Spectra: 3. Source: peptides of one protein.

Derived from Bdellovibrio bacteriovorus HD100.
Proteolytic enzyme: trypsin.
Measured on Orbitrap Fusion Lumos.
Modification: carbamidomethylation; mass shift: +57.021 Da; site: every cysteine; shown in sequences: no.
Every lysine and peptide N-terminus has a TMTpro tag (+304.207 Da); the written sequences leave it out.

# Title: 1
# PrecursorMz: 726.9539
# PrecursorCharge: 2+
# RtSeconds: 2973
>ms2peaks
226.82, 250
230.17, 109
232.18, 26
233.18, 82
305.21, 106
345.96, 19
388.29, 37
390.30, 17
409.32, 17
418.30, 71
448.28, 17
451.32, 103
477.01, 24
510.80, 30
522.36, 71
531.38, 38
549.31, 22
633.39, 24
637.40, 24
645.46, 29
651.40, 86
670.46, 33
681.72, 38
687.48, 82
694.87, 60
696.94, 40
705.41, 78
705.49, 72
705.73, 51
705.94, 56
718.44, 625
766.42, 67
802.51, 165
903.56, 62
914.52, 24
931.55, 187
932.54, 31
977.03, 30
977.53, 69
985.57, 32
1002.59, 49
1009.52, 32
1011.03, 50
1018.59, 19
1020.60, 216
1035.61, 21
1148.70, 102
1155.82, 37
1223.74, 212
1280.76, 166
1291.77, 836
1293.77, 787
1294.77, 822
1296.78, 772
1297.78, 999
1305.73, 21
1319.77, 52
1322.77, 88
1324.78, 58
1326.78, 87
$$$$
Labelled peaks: 451.32 [y1 +K]; 522.36 [y2 +A]; 651.40 [y3 +E]; 766.42 [y4 +D]; 1035.61 [y6 +LR]; 418.30 [b1 +L]; 531.38 [b2 +L]; 687.48 [b3 +R]; 802.51 [b4 +D]; 931.55 [b5 +E]; 1002.59 [b6 +A]; 633.39 [y3-H2O]; 1018.59 [y6-NH3]; 670.46 [b3-NH3]; 914.52 [b5-NH3]; 985.57 [b6-NH3]; 390.30 [a1]; 903.56 [a5]; 718.44 [precursor-NH3^2]; 305.21 [whole tag]
Proposed peptide: LLRDEAK [near certain, 99%]

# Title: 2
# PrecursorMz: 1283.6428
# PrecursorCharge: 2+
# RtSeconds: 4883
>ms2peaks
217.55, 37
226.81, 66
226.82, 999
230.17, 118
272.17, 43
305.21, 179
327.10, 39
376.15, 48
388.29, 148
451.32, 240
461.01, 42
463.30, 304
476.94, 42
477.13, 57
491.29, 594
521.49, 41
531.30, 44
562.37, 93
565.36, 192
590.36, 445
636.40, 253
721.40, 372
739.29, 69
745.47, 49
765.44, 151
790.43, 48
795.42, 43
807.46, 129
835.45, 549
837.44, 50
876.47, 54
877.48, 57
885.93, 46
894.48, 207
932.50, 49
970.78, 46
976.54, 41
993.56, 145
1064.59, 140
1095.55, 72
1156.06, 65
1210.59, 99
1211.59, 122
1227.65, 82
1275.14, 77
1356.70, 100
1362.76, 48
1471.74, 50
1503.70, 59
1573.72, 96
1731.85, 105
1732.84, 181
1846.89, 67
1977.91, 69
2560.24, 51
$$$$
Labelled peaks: 451.32 [y1 +K]; 565.36 [y2 +N]; 636.40 [y3 +A]; 765.44 [y4 +E]; 894.48 [y5 +E]; 993.56 [y6 +V]; 1064.59 [y7 +A]; 1227.65 [y8 +Y]; 1356.70 [y9 +E]; 1471.74 [y10 +D]; 1731.85 [y12 +PY]; 491.29 [b1 +W]; 590.36 [b2 +V]; 721.40 [b3 +M]; 835.45 [b4 +N]; 932.50 [b5 +P]; 1095.55 [b6 +Y]; 1210.59 [b7 +D]; 1573.72 [b10 +EYA]; 876.47 [y5-H2O]; 463.30 [a1]; 562.37 [a2]; 807.46 [a4]; 1275.14 [precursor-NH3^2]; 376.15 [internal PYD]; 305.21 [whole tag]; 877.48 [y5-H2O iso1]; 1211.59 [b7 iso1]; 1732.84 [y12 iso1]
Proposed peptide: WVMNPYDEYAVEEANK [near certain, 99%]

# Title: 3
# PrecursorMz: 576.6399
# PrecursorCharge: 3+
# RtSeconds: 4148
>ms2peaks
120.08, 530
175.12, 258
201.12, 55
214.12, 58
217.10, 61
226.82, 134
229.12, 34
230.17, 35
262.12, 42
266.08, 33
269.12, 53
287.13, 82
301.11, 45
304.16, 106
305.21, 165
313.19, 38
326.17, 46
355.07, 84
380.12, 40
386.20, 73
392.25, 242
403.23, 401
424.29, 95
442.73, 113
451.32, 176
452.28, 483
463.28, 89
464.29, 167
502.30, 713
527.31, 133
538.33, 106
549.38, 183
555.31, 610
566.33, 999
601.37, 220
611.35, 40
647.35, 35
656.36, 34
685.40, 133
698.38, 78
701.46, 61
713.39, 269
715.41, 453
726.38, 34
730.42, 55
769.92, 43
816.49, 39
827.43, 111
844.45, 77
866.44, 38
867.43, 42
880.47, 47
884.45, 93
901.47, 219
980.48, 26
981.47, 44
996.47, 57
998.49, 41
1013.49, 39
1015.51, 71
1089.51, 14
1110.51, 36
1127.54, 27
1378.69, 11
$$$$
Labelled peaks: 175.12 [y1 +R]; 304.16 [y2 +E]; 403.23 [y3 +V]; 502.30 [y4 +V]; 601.37 [y5 +V]; 715.41 [y6 +N]; 844.45 [y7 +E]; 901.47 [y8 +G]; 1015.51 [y9 +N]; 452.28 [b1 +F]; 566.33 [b2 +N]; 713.39 [b3 +F]; 827.43 [b4 +N]; 884.45 [b5 +G]; 1013.49 [b6 +E]; 1127.54 [b7 +N]; 287.13 [y2-NH3]; 386.20 [y3-NH3]; 698.38 [y6-NH3]; 998.49 [y9-NH3]; 866.44 [b5-H2O]; 867.43 [b5-NH3]; 996.47 [b6-NH3]; 1110.51 [b7-NH3]; 424.29 [a1]; 538.33 [a2]; 685.40 [a3]; 201.12 [internal VE-CO]; 214.12 [internal NV]; 229.12 [internal VE]; 262.12 [internal NF]; 301.11 [internal NGE]; 313.19 [internal NVV]; 120.08 [imm F]; 305.21 [whole tag]
Proposed peptide: FNFNGENVVVER [near certain, 99%]

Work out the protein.
Electron transfer flavoprotein subunit beta (etfB, Q6MRQ2).

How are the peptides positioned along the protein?
WVMNPYDEYAVEEANK (33-48), FNFNGENVVVER (147-158), LLRDEAK (249-255).

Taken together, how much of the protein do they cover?
14%, that is 35 of 257 residues.